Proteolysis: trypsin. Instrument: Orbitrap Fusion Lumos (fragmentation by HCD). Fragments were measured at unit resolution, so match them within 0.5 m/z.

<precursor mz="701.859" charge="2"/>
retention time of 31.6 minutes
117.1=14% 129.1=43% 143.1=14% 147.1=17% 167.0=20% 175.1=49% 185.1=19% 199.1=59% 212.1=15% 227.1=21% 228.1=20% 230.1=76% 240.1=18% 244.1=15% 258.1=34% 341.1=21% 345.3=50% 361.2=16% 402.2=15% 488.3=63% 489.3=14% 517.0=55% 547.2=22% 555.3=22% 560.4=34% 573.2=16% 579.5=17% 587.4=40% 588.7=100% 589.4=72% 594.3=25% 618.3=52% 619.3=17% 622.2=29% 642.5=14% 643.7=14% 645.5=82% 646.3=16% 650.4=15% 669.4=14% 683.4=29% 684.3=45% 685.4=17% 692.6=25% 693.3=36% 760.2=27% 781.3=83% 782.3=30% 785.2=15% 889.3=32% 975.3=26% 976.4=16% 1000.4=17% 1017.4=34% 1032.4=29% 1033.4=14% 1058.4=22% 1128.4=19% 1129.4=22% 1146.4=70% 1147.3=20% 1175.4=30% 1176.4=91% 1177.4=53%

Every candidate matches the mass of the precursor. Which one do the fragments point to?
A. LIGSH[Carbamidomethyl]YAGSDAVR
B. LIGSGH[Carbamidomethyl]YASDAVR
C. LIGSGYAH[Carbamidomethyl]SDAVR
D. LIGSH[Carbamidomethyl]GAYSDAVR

The peptide is LIGSGH[Carbamidomethyl]YASDAVR (B).

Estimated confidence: 90%
Peaks accounted for:
175.1 y1 +R
345.3 y3 +AV
547.2 y5 +SD
618.3 y6 +A
781.3 y7 +Y
975.3 y8 +H[Carbamidomethyl]
488.3 y8++
1032.4 y9 +G
517.0 y9++
560.4 y10++ +S
1176.4 y11 +G
588.7 y11++
645.5 y12++ +I
227.1 b2 +LI
622.2 b6
785.2 b7 +Y
1058.4 b10 +ASD
1129.4 b11 +A
199.1 a2
619.3 y6 13C
782.3 y7 13C
976.4 y8 13C
1033.4 y9 13C
1177.4 y11 13C